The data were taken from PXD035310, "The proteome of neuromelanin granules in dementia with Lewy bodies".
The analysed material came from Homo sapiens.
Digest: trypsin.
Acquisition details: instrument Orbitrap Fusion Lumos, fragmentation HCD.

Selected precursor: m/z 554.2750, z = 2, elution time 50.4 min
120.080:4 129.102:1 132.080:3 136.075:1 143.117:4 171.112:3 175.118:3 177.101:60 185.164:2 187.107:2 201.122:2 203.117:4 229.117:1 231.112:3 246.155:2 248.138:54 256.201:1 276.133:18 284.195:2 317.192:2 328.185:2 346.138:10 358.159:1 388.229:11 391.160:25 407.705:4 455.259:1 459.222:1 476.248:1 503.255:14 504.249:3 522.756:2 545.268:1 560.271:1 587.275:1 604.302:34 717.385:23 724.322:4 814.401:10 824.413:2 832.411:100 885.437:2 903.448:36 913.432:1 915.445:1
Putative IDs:
1) [+57.0215]-FADLTDAAAR (confidence 75%)
Fragment annotation: 120.080 -> immonium F | 175.118 -> y(1) | 177.101 -> a(1) | 201.122 -> int(DL-28) | 229.117 -> int(DL) | 246.155 -> y(2) | 248.138 -> a(2) | 276.133 -> b(2) | 317.192 -> y(3) | 388.229 -> y(4) | 391.160 -> b(3) | 407.705 -> y(8)-18(2+) | 503.255 -> y(5) | 545.268 -> prec-18(2+) | 587.275 -> b(5)-18 | 604.302 -> y(6) | 717.385 -> y(7) | 814.401 -> y(8)-18 | 832.411 -> y(8) | 885.437 -> y(9)-18 | 903.448 -> y(9)